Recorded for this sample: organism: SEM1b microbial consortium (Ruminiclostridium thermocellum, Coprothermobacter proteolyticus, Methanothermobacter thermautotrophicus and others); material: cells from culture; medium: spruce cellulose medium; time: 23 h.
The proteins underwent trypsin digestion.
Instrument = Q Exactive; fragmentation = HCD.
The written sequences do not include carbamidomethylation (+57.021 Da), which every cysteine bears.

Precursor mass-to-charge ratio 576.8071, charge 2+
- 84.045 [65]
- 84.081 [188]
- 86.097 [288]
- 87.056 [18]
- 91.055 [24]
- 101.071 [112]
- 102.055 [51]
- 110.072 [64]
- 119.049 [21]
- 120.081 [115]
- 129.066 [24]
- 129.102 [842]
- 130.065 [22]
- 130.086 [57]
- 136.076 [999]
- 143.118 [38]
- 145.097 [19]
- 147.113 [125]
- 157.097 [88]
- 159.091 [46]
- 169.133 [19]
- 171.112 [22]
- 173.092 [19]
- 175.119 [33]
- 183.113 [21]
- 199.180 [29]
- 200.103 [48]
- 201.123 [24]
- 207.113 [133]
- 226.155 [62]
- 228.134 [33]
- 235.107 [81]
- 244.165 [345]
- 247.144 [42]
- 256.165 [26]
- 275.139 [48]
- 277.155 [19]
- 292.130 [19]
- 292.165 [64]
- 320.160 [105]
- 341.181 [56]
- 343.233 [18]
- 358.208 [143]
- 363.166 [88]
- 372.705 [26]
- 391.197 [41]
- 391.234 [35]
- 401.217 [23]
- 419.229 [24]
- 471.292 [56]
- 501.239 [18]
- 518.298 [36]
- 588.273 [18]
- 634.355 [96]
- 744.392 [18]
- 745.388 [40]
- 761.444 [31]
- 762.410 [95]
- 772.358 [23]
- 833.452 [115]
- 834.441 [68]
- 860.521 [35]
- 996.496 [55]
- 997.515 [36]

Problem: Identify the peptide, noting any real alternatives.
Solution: GVYAQYINPK
Confidence: firm

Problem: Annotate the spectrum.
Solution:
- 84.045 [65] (Q-NH3 immonium)
- 84.081 [188] (K-NH3 immonium)
- 86.097 [288] (L/I immonium)
- 87.056 [18] (N immonium)
- 91.055 [24] (unassigned)
- 101.071 [112] (Q immonium)
- 102.055 [51] (unassigned)
- 110.072 [64] (unassigned)
- 119.049 [21] (unassigned)
- 120.081 [115] (unassigned)
- 129.066 [24] (unassigned)
- 129.102 [842] (a2)
- 130.065 [22] (unassigned)
- 130.086 [57] (y1-NH3)
- 136.076 [999] (Y immonium)
- 143.118 [38] (unassigned)
- 145.097 [19] (unassigned)
- 147.113 [125] (y1)
- 157.097 [88] (b2)
- 159.091 [46] (unassigned)
- 169.133 [19] (unassigned)
- 171.112 [22] (unassigned)
- 173.092 [19] (unassigned)
- 175.119 [33] (unassigned)
- 183.113 [21] (unassigned)
- 199.180 [29] (unassigned)
- 200.103 [48] (internal AQ)
- 201.123 [24] (unassigned)
- 207.113 [133] (internal YA-CO)
- 226.155 [62] (y2-H2O)
- 228.134 [33] (internal IN)
- 235.107 [81] (internal YA)
- 244.165 [345] (y2)
- 247.144 [42] (unassigned)
- 256.165 [26] (unassigned)
- 275.139 [48] (unassigned)
- 277.155 [19] (internal YI)
- 292.130 [19] (internal QY)
- 292.165 [64] (a3)
- 320.160 [105] (b3)
- 341.181 [56] (y3-NH3)
- 343.233 [18] (unassigned)
- 358.208 [143] (y3)
- 363.166 [88] (internal YAQ)
- 372.705 [26] (unassigned)
- 391.197 [41] (b4)
- 391.234 [35] (unassigned)
- 401.217 [23] (unassigned)
- 419.229 [24] (unassigned)
- 471.292 [56] (y4)
- 501.239 [18] (unassigned)
- 518.298 [36] (unassigned)
- 588.273 [18] (unassigned)
- 634.355 [96] (y5)
- 744.392 [18] (unassigned)
- 745.388 [40] (y6-NH3)
- 761.444 [31] (unassigned)
- 762.410 [95] (y6)
- 772.358 [23] (unassigned)
- 833.452 [115] (y7)
- 834.441 [68] (unassigned)
- 860.521 [35] (unassigned)
- 996.496 [55] (unassigned)
- 997.515 [36] (unassigned)

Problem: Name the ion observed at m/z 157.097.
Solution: m/z 157.097 = b2; the first 2 residues (GV), charge 1+.

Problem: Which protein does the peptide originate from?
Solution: Aspartokinase (lysC, L7VND7, Thermoclostridium stercorarium), residues 135 to 144.